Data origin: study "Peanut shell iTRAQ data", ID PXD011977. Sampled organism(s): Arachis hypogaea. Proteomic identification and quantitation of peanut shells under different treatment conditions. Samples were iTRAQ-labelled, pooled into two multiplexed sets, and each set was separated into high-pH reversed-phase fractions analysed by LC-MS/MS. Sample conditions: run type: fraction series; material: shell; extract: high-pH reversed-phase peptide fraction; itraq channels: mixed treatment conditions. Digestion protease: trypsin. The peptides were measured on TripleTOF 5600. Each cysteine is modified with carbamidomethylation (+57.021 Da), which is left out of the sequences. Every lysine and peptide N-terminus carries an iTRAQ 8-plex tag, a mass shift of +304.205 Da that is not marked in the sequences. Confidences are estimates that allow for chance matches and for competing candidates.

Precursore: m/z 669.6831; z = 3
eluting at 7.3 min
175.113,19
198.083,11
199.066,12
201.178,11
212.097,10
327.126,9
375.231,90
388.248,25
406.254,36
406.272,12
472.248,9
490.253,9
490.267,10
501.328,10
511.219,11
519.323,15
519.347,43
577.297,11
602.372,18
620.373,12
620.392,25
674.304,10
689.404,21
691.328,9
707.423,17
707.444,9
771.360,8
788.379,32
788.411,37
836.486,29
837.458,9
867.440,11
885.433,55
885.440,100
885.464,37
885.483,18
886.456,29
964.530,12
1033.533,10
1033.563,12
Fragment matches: 375.231 -> y3+ | 490.267 -> y4+ | 577.297 -> y5+ | 691.328 -> y6+ | 788.379 -> y7+ | 885.440 -> y8+ | 406.254 -> b1+ | 519.347 -> b2+ | 620.392 -> b3+ | 707.423 -> b4+ | 964.530 -> b6+ | 472.248 -> y4-H2O+ | 674.304 -> y6-NH3+ | 771.360 -> y7-NH3+ | 867.440 -> y8-H2O+ | 501.328 -> b2-H2O+ | 602.372 -> b3-H2O+ | 689.404 -> b4-H2O+ | 1033.533 -> b7-H2O+
Putative peptide: TITSEQSAPPNSN(deam)SIR, probability 0.98
Modified residues: deamidation on N13
Elemental formula: C76[13C]7H139N24[15N]O32
Theoretical neutral mass: 2006.0223 Da
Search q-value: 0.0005
Organism: Arachis hypogaea